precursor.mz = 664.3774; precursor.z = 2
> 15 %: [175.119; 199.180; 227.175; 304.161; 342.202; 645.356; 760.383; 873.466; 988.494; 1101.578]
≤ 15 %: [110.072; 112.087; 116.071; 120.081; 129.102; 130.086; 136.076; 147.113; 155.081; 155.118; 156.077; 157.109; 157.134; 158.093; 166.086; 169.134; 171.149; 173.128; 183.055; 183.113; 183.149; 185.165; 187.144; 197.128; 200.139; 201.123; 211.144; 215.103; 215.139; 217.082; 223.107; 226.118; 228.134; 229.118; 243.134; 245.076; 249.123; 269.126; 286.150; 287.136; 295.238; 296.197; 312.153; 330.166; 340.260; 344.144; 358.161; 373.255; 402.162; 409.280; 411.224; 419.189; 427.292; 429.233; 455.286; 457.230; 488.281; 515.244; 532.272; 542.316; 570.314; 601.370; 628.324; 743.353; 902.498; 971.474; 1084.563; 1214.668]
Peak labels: 175.12 [y1 +R]; 304.16 [y2 +E]; 419.19 [y3 +D]; 532.27 [y4 +L]; 645.36 [y5 +L]; 760.38 [y6 +D]; 873.47 [y7 +I]; 988.49 [y8 +D]; 1101.58 [y9 +L]; 1214.67 [y10 +L]; 227.18 [b2 +IL]; 340.26 [b3 +L]; 455.29 [b4 +D]; 157.11 [y1-H2O]; 158.09 [y1-NH3]; 286.15 [y2-H2O]; 287.14 [y2-NH3]; 402.16 [y3-NH3]; 515.24 [y4-NH3]; 628.32 [y5-NH3]; 743.35 [y6-NH3]; 971.47 [y8-NH3]; 199.18 [a2]; 427.29 [a4]; 201.12 [int LD-CO]; 217.08 [int DE-CO]; 229.12 [int LD]; 245.08 [int DE]; 342.20 [int LLD]; 344.14 [int DID]; 358.16 [int LDE]; 457.23 [int LDID]; 112.09 [imm R-NH3]
Likeliest peptide: ILLDIDLLDER (99%)
Modifications: none
Chemical formula: C59H102N14O20
Share of listed intensity explained: 86%
Backbone bonds with an ion: 10 of 10
From protein: Mitochondrial GTPase 1 (LOC118275407, A0A2H1VJ84)
Measured neutral mass: 1326.740 Da
Order taken from the database: none

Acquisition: Organisms in this study: Spodoptera frugiperda and Trichoplusia ni. Experimental condition: strain: Sf21; material: cells; extract: tryptic peptides, high pH reversed-phase prefractionated; method: MaxQuant Andromeda peak list, HCD FTMS. Enzyme: trypsin. Fragment m/z values are singly charged equivalents where a charge could be assigned, and as recorded otherwise.